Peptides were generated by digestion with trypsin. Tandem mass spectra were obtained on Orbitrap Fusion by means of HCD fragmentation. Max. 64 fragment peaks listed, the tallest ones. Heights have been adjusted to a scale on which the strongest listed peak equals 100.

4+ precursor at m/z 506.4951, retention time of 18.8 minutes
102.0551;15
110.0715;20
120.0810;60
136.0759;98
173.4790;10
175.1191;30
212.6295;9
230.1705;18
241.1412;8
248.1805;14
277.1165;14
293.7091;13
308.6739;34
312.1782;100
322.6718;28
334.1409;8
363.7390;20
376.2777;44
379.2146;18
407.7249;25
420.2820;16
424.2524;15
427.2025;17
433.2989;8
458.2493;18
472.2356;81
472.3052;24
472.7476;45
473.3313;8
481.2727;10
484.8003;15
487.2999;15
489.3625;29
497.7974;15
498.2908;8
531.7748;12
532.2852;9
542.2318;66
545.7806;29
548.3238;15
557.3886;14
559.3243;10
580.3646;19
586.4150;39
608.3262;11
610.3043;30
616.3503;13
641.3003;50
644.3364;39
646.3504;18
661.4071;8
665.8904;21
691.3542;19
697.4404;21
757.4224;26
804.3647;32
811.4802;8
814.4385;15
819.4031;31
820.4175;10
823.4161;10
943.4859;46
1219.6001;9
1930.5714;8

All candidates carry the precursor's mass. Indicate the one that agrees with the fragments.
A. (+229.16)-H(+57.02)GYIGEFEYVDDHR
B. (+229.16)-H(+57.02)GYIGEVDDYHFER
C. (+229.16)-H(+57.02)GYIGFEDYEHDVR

A. Matches (b and y ions) = 20 for A, 12 for B and 12 for C.

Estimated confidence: 90%
Peak assignments: y(2) 312.18, Imm-Y 136.08, y(4) 542.23, Imm-F 120.08, y(5) 641.30, b(6) 943.49, b(3) 644.34, y(6) 804.36, b(8)^2 610.30, y(1) 175.12, b(7)^2 545.78, b(3)^2 322.67, b(4) 757.42, b(5)^2 407.72, Imm-H 110.07, whole tag 230.17, b(4)^2 379.21, y(3) 427.20, b(5) 814.44, b(1) 424.25, Imm-E 102.06, int EF 277.12, b(2) 481.27, b(8) 1219.60, b(1)^2 212.63, int GEF 334.14, b(2)^2 241.14